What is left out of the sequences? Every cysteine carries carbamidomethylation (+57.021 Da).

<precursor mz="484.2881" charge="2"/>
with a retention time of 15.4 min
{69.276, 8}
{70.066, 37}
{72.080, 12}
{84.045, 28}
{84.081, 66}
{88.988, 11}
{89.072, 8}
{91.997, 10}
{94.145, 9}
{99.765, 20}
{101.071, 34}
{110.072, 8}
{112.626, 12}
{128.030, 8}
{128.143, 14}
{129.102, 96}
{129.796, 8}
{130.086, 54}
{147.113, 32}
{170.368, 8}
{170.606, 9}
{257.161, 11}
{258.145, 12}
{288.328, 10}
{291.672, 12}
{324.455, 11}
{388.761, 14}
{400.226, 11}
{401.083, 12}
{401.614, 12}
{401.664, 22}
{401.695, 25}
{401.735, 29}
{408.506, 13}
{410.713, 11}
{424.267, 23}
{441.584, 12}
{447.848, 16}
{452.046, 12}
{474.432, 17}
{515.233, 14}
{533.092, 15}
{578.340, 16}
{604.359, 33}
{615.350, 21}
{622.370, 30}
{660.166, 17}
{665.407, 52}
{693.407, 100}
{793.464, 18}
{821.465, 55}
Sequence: RPVAPTAQK
Conf.: 99%
PTMs: none; Chemical formula: C42H74N14O12; Calculated monoisotopic mass: 966.5611 Da; Error: +0.6 ppm; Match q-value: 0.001; Protein match: Protein transport protein Sec61 subunit beta (G4VG47); Position in protein: 35-43; Species: Schistosoma mansoni; Observed mass: 966.562 Da
Ions assigned:
- imm(P), 70.066
- imm(V), 72.080
- imm(Q-NH3), 84.045
- imm(K-NH3), 84.081
- imm(Q), 101.071
- y1-H2O+, 129.102
- y1-NH3+, 130.086
- y1+, 147.113
- y2-H2O+, 257.161
- y2-NH3+, 258.145
- b4+, 424.267
- b6-H2O+, 604.359
- y6+, 615.350
- b6+, 622.370
- a7+, 665.407
- b7+, 693.407
- y8-H2O+, 793.464
- b8+, 821.465

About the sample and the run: The biological source of the sample is Schistosoma mansoni. Proteins were proteolysed with trypsin.